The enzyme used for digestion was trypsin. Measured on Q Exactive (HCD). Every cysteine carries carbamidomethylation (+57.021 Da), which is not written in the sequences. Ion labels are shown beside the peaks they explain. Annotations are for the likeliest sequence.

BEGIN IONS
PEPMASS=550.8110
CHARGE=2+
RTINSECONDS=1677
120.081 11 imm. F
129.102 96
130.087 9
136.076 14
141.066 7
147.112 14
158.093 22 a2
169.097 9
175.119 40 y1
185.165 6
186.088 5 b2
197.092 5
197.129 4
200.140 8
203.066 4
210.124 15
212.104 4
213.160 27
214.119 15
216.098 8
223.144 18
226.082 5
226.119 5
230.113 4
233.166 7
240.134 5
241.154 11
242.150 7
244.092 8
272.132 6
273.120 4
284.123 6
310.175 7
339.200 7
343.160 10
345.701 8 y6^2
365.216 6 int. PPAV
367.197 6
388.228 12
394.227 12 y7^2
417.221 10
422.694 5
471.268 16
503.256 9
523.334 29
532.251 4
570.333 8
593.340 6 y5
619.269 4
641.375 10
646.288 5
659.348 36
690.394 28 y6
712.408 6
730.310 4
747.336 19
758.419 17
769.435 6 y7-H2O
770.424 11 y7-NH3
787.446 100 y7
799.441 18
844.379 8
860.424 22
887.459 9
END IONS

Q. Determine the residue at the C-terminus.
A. R, that is, arginine.

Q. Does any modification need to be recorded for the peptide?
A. Negative.

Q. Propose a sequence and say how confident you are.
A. NAKPPAVFTR
How sure: 0.90
Probable second peptide in the scan: VNEVGVDVNR, 2+, precursor 550.79. Ions: 214.119: b2, 343.160: b3, 388.228: y3, 503.256: y4, 659.348: y6, 758.419: y7, 887.459: y8